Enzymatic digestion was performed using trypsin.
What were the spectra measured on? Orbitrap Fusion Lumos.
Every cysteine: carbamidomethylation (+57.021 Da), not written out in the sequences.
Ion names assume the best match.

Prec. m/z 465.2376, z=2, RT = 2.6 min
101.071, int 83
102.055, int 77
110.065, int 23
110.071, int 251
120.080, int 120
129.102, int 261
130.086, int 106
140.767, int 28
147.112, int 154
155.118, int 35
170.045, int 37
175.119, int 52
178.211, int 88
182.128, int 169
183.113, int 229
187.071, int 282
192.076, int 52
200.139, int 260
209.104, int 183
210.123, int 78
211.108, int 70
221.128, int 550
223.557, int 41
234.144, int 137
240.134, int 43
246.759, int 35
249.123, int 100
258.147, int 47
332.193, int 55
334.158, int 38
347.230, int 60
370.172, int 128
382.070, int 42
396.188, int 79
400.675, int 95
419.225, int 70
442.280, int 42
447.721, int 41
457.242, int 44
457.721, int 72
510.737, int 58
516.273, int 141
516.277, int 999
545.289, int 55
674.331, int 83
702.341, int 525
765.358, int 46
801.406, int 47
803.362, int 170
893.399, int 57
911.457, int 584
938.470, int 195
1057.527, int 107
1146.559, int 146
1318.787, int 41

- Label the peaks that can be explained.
  - 101.071: a1
- 102.055: immonium E
- 129.102: y1-H2O
- 130.086: y1-NH3
- 147.112: y1
- 200.139: a2
- 210.123: b2-H2O
- 211.108: b2-NH3
- 258.147: y2-NH3
- 332.193: y3
- 370.172: int PSGQ
- 396.188: b4-H2O
- 419.225: y4
- 516.277: y5
- 702.341: y7
- 765.358: b8-H2O
- 801.406: y8

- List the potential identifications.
  #1 QVGEPSGQK (0.99)

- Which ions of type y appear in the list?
  y1, y3, y4, y5, y7 and y8.